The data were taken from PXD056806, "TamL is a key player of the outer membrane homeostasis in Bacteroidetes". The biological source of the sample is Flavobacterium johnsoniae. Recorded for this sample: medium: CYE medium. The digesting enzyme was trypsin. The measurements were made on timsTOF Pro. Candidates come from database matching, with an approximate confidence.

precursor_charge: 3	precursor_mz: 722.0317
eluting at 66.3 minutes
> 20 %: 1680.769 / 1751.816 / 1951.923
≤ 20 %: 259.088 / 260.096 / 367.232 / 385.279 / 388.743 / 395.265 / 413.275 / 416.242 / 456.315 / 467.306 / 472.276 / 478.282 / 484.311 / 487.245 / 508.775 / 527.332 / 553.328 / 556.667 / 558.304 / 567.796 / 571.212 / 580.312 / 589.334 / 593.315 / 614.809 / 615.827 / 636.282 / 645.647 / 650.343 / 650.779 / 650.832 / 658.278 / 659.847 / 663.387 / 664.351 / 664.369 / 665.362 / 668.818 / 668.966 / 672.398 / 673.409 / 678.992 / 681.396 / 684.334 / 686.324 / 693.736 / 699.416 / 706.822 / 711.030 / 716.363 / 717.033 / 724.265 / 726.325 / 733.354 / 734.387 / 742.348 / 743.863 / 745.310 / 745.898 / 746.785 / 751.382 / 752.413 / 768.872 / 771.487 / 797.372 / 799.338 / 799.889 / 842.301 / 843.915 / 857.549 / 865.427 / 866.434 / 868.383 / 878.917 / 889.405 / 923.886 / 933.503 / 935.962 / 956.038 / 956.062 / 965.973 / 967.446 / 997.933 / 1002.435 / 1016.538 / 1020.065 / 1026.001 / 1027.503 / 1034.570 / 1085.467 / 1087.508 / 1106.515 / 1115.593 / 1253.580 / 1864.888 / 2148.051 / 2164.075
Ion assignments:
y4 478.282
y5 664.351
y6 751.382
y7 865.427
y11++ 668.818
y12++ 733.354
y13++ 768.872
y14++ 797.372
y15 1680.769
y16 1751.816
y17 1864.888
y18 1951.923
y19++ 1026.001
y19+++ 684.334
b4 413.275
b5 484.311
b8 699.416
b12++ 614.809
b13++ 650.343
b16++ 843.915
y18-H2O++ 967.446
b4-H2O 395.265
b6-H2O 553.328
b8-H2O 681.396
b15-NH3++ 742.348
a4 385.279
a5 456.315
p-NH3+++ 716.363
p 2164.075
y7 M+1 866.434
Best match: LVSLASGAERDEANSWFVGR
Match probability: 0.99
Modified residues: none
Backbone bonds with an ion: 14 of 19
Protein match: TonB-linked outer membrane protein, SusC/RagA family (SAMN05444388_11739, A0A1M5VFT2)
Species: Flavobacterium johnsoniae
Residues whose order the peaks leave open: R10-E12, F17-R20